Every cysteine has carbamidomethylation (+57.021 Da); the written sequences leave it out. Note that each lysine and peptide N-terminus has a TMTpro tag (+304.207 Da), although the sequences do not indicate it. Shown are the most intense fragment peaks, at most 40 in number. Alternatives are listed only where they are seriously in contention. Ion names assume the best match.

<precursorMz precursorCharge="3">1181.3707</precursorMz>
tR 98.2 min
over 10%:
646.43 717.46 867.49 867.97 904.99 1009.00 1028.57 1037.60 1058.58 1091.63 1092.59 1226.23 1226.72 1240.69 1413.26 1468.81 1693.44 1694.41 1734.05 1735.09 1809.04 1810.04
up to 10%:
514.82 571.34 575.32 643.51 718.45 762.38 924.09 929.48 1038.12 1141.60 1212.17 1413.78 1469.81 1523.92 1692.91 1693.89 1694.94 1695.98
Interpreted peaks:
1091.63,y7
1523.92,y8
1734.05,y10
867.49,y10++
924.09,y11++
1037.60,y13++
1413.26,y20++
575.32,b3
646.43,b4
717.46,b5
929.48,b7
1028.57,b8
514.82,b8++
1141.60,b9
571.34,b9++
1240.69,b10
1468.81,b12
1809.04,b15
904.99,b15++
1226.23,b18++
718.45,b5 iso1
1092.59,y7 iso1
1469.81,b12 iso1
1735.09,y10 iso1
1810.04,b15 iso1
Proposed sequence: AQAAAPDVLVLDLNLPLKPGVQVCK
ID confidence: very strong, 99%
Competing matches: nothing close
PTMs: only the fixed ones
Elemental formula: C142[13C]21H276N34[15N]6O43S
Monoisotopic mass: 3541.0887 Da
Precursor error: +0.4 ppm
Explained intensity: 71%
Taxon: Streptomyces formicae
Observed mass: 3541.090 Da

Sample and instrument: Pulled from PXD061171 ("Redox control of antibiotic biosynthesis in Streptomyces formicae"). Sample species: Streptomyces formicae. The peptides come from proteins digested with trypsin. Instrument: Orbitrap Eclipse, CID. Fragment tolerance: 0.5 m/z.